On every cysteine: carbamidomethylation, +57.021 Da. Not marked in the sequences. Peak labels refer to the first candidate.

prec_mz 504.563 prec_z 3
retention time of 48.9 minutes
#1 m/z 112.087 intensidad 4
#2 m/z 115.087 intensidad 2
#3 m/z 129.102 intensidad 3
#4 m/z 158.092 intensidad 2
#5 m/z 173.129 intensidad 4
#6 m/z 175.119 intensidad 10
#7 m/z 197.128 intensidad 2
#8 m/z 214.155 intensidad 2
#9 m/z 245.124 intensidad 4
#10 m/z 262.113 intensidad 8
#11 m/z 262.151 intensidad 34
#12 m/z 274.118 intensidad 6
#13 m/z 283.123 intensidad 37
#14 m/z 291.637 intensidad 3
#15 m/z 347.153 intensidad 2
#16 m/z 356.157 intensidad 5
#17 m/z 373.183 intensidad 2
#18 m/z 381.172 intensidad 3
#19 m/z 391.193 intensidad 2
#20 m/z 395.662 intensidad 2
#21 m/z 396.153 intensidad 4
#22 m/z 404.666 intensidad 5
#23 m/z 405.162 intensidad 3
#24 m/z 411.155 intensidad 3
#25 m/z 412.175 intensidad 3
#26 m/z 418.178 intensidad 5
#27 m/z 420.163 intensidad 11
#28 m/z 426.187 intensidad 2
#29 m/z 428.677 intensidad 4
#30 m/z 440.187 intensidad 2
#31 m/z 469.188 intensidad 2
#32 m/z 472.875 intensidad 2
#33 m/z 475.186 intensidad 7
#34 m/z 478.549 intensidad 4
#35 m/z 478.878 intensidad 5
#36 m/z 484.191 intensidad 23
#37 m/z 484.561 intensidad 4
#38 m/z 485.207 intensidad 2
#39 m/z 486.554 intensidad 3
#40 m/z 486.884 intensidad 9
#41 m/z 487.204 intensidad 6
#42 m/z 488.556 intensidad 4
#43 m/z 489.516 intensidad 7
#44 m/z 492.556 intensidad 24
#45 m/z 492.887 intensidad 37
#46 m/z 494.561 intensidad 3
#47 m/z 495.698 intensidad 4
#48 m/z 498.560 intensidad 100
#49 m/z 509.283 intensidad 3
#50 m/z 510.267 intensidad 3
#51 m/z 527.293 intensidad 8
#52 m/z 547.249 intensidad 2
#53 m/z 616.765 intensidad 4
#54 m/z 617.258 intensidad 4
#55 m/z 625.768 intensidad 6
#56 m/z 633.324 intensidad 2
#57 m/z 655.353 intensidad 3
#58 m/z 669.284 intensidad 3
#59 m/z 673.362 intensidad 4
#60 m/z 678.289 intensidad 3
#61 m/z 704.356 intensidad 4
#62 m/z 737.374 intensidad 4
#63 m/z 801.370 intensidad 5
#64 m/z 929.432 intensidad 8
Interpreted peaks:
175.12 → y1+ +R
262.15 → y2+ +S
391.19 → y3+ +E
633.32 → y5+ +EL
704.36 → y6+ +A
527.29 → b4+
404.67 → b6++ +E(ca)N
440.19 → b7++ +A
625.77 → b10++ +ELE
669.28 → b11++ +S
158.09 → y1-NH3+
245.12 → y2-NH3+
373.18 → y3-H2O+
801.37 → y7-NH3+
484.19 → y8-H2O++
509.28 → b4-H2O+
510.27 → b4-NH3+
395.66 → b6-H2O++
396.15 → b6-NH3++
495.70 → b8-H2O++
616.77 → b10-H2O++
617.26 → b10-NH3++
214.16 → a2+
498.56 → parent-H2O+++
112.09 → imm(R-NH3)
Peptide call: QLERENAELESR and a calcium ion in place of two protons (+37.947 Da), position not fixed by the fragments (90%)
Precursor neutral mass: 1510.667 Da

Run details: Species in the dataset: Homo sapiens and Mus musculus. Protein cleavage by trypsin. Acquisition instrument: Q Exactive.